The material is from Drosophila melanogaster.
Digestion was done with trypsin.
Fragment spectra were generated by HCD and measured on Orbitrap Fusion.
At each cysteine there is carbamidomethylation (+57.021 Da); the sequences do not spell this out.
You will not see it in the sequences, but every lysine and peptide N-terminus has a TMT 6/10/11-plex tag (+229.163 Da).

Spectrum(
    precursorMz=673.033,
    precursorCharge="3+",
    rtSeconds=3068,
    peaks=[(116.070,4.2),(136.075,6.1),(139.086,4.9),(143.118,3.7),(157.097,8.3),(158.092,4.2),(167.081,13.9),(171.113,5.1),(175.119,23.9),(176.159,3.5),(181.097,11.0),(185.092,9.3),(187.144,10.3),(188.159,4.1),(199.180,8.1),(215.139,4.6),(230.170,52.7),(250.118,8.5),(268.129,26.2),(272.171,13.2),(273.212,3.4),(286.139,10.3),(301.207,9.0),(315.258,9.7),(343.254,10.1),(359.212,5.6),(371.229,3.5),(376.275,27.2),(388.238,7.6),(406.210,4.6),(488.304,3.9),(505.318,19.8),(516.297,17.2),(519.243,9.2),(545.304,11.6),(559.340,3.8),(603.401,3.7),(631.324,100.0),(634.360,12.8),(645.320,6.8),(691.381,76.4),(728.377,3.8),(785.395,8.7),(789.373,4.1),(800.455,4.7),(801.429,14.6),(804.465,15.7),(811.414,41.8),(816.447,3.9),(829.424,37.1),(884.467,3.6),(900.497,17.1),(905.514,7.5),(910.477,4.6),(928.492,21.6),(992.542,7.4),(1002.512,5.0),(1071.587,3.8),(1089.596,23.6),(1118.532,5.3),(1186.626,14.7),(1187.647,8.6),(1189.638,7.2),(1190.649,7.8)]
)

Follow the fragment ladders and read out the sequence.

Precursor m/z 673.033 at 3+ works out to 2016.077 Da neutral mass.

The y ions, taken from the C-terminus, build up from water plus a proton (19.018):
y1 376.275: +357.257 = K(+229.16)
y2 505.318: +129.043 = E
y3 634.360: +129.042 = E
y4 691.381: +57.021 = G
y5 804.465: +113.084 = L/I
y6 905.514: +101.049 = T
y7 992.542: +87.028 = S
y8 1089.596: +97.054 = P
Step from the last y ion to MH+: 927.49 = an unread stretch

From the N-terminus, the b series, with one proton (1.007) as its origin:
b1 301.207: +300.200 = A with the terminal +229.16
b2 388.238: +87.031 = S
b3 516.297: +128.059 = Q
b4 631.324: +115.027 = D
b5 728.377: +97.053 = P
b6 829.424: +101.047 = T
b7 928.492: +99.068 = V

Peptide match ASQDPTVPSTIGEEK; calc. mass 2016.078 Da. The steps do not tell L from I, so the letters chosen there are not shown by the ladders.

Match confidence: near certain, 99%
Peak identities: y1 +K 376.28 | y2 +E 505.32 | y3 +E 634.36 | y4 +G 691.38 | y5 +I 804.47 | y6 +T 905.51 | y7 +S 992.54 | y8 +P 1089.60 | y8++ 545.30 | b1 +A 301.21 | b2 +S 388.24 | b3 +Q 516.30 | b4 +D 631.32 | b5 +P 728.38 | b6 +T 829.42 | b7 +V 928.49 | y8-H2O 1071.59 | b6-H2O 811.41 | b7-H2O 910.48 | a1 273.21 | a3 488.30 | a6 801.43 | a7 900.50 | int(IG-CO) 143.12 | int(PS-CO) 157.10 | int(PS-H2O) 167.08 | int(IG) 171.11 | int(PS) 185.09 | int(TI-CO) 187.14 | int(TI) 215.14 | int(PST-H2O) 268.13 | int(PST) 286.14 | intact tag 230.17